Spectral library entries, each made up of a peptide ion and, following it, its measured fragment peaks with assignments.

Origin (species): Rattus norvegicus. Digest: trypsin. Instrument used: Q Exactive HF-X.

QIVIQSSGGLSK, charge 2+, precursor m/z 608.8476
200.140 44
201.120 78
204.140 110
213.160 112 internal IV
214.150 999
215.160 94
216.100 79 internal QS
216.140 102
217.080 62
223.160 41
224.140 422 b2-H2O+
225.120 82 b2-NH3+
234.150 330
241.080 54
242.150 601 b2+
243.150 59
251.150 72
252.150 56
296.200 113
317.220 52
323.210 372 b3-H2O+
324.190 173 b3-NH3+
325.200 63
341.220 245 b3+
347.230 57 y3+
348.200 65
349.210 66
373.200 77 y8-H2O++
378.180 99
393.240 48
397.260 49
398.260 88
400.150 89
402.200 63
404.250 118 y4+
409.280 72
436.290 102 b4-H2O+
438.750 45 y9++
461.270 219 y5+
462.290 50
493.290 46
513.240 47
530.270 64
548.310 363 y6+
564.350 55 b5-H2O+
565.330 52 b5-NH3+
581.270 49
584.530 44
591.330 157
599.840 468 parent-H2O++
600.350 257
617.320 72 y7-H2O+
635.340 830 y7+
636.330 217
728.370 111
745.390 250 y8-H2O+
746.370 597 y8-NH3+
763.390 486 y8+
775.400 57
841.450 44
876.480 607 y9+
965.550 65 b10-H2O+
975.550 717 y10+
975.750 59
How sure: confident, 99%

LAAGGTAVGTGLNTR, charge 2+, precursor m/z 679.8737
200.100 32
201.120 75
211.140 59
212.100 50
214.290 81
216.100 58 internal NT
228.140 105
230.080 194
242.150 46
244.170 75
245.170 32
256.170 58 b3+
257.130 46
258.110 37
269.120 152
271.180 40
276.170 43 y2+
287.140 99
299.170 42
312.160 36
329.140 57
340.160 181
358.170 97
364.730 33
368.200 40
382.210 49
390.210 60 y3+
392.200 43
400.220 38 y8-H2O++
411.200 44
412.220 37
434.200 48
439.230 71
453.250 105 b6-H2O+
457.240 35
471.260 32 b6+
503.300 35 y4+
524.280 80 b7-H2O+
543.290 52 y5-NH3+
560.320 146 y5+
564.310 119
661.360 145 y6+
670.360 91
670.850 87
683.350 38
700.370 59 y7-H2O+
701.360 63 y7-NH3+
718.380 999 y7+
785.380 41
817.450 494 y8+
817.610 32
831.420 49
888.490 412 y9+
898.460 34
986.560 35
989.530 143 y10+
1029.520 78 y11-NH3+
1030.510 41
1046.560 138 y11+
1059.510 65
1085.570 45 y12-H2O+
1103.580 265 y12+
1174.620 180 y13+
1245.660 33 y14+
How sure: confident, 99%

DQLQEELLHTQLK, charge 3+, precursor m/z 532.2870
200.140 42
209.060 57
215.100 94
225.120 48
226.080 73 b2-H2O+
227.070 139 b2-NH3+
229.120 54
230.110 53
230.150 63
233.160 50
235.110 561
241.080 51
242.150 87
244.090 357 b2+
248.160 317
258.110 37
259.090 41
260.200 50 y2+
263.100 307
272.120 496
273.130 48
286.140 94
301.190 51
312.160 45
313.680 44 y5++
319.200 466
328.190 74
370.120 64
374.170 37
376.190 177
388.260 36 y3+
391.200 99
399.220 61
418.260 375 y7-NH3++
419.190 48
433.210 49
475.260 37
477.200 34
480.250 41
483.210 36
489.300 115 y4+
491.210 259
515.280 60
523.780 59
534.300 66
546.290 35
546.800 45 y9-H2O++
555.810 34 y9++
562.270 36
590.280 119
602.320 60
608.350 37 y5-H2O+
610.840 104 y10-H2O++
611.330 196 y10-NH3++
626.360 181 y5+
646.380 792
661.320 76
739.440 87 y6+
793.440 418
852.530 47 y7+
890.460 109
908.470 999
981.580 70 y8+
1110.610 58 y9+
How sure: confident, 99%

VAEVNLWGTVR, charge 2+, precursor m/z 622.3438
200.140 95
201.090 263
201.120 213
211.110 59 internal EV-H2O
214.120 132 internal VN
215.140 48
223.110 40
223.160 40
228.130 69
229.120 74 internal EV
243.140 36
244.090 54
257.160 37 y2-NH3+
272.160 90 a3+
274.190 71 y2+
282.150 39 b3-H2O+
288.200 42
294.180 53
300.150 630 b3+
301.160 103 y5-NH3++
301.190 72
312.180 47
325.150 116 internal EVN-H2O
327.200 71
341.150 52
343.160 67 internal EVN
357.180 40
369.180 37
371.230 57 a4+
399.230 43 b4+
409.220 37
414.200 53 internal AEVN
415.240 38
432.260 549 y4+
432.680 41
438.240 44
454.220 37
468.250 74
472.290 45
496.240 69 b5-NH3+
525.290 36
583.330 38
584.530 43
601.320 87 y5-NH3+
618.340 867 y5+
618.440 50
670.350 109
681.300 57
697.350 54
731.420 394 y6+
783.440 106
810.440 48
827.390 85
828.430 92 y7-NH3+
845.460 999 y7+
847.480 43
940.480 56
944.530 485 y8+
945.550 197
946.540 38
1055.570 108 y9-H2O+
1056.560 62 y9-NH3+
1073.570 419 y9+
1144.620 199 y10+
How sure: confident, 99%

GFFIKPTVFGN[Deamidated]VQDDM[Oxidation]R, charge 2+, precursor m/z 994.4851
201.120 12
205.100 233 b2+
206.100 23
226.150 24
233.170 89
242.190 126
243.190 12
244.170 12
258.160 188
259.160 15
261.160 23 internal FI
280.160 27
298.180 26
307.140 233
308.150 41
322.150 165 y2+
323.160 19
352.170 999 b3+
373.180 76
391.200 13
426.270 20 internal KPTV
437.180 48 y3+
437.250 76 b8-NH3++
438.260 13
465.250 59 b4+
616.270 12 y5-CH4SO+
617.290 23 internal PTVFGN[Deamidated]
680.270 12 y5+
690.400 22 b6+
698.320 19 y12++
715.340 128 y6-CH4SO+
721.350 15
730.370 45
753.860 12 y13-NH3++
762.360 42 y13++
779.330 59 y6+
875.440 13
887.380 43 y8-CH4SO+
890.500 15 b8+
951.380 42 y8+
959.440 12
962.490 39 parent-CH4SO++
962.980 57
1034.450 80 y9-CH4SO+
1074.470 16
1098.450 62 y9+
1133.520 21 y10-CH4SO+
1197.530 17 y10+
1202.570 20
1234.550 35
1235.570 18
1259.600 15
1298.570 21 y11+
1304.590 15
1313.620 32
1314.610 38
1331.620 722 y12-CH4SO+
1377.590 34 y12-H2O+
1380.600 17
1395.620 337 y12+
1459.720 94 y13-CH4SO+
1523.720 43 y13+
1572.820 12
1667.810 13
How sure: confident, 98%